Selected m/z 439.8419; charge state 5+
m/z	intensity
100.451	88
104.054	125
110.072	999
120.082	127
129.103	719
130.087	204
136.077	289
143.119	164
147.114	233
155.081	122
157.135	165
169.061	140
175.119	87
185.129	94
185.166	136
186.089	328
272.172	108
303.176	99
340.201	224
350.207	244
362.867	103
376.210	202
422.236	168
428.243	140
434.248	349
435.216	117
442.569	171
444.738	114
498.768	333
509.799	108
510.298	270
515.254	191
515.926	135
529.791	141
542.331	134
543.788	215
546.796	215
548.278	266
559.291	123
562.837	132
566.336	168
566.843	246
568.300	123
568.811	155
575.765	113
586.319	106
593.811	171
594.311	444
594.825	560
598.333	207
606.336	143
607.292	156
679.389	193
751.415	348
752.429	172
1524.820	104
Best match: KGVSAVHYPGLPTHPGHELAK [90%]
Modified residues: none
Molecular formula: C100H155N29O27
Theoretical neutral mass: 2194.1647 Da
Share of listed intensity explained: 44%
Bonds covered: 7 of 20
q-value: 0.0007
Protein: Cystathionine beta-lyase (C3Y92_16230, A0A4P6HPS0)
Measured neutral mass: 2194.173 Da
Residues the ladder does not order: K1-V6, Y8-G10, P12-T13, P15-A20
Ions assigned:
110.072	immonium H
129.103	y1-18
130.087	y1-17
136.077	immonium Y
147.114	y1
340.201	b7^2
362.867	y10^3
376.210	y7^2
444.738	y8^2
498.768	b10^2
542.331	b6
543.788	y10^2
546.796	b11-17^2
594.825	b12-18^2
679.389	b7
751.415	y7
1524.820	b15-17

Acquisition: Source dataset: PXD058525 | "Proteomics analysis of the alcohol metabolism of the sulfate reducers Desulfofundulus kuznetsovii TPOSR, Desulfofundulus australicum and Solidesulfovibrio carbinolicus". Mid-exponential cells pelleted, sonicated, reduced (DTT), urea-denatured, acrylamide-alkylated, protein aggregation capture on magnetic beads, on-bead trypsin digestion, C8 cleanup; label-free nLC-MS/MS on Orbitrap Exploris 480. The sample: material: cells; genotype: wild type; treatment: electron donor: methanol; dose: 20 mM; medium: sulfate basal medium with cobalt and vitamin B12; time: mid-exponential phase. For digestion, trypsin was used. The measurements used Orbitrap Exploris 480 as the mass spectrometer and HCD for fragmentation.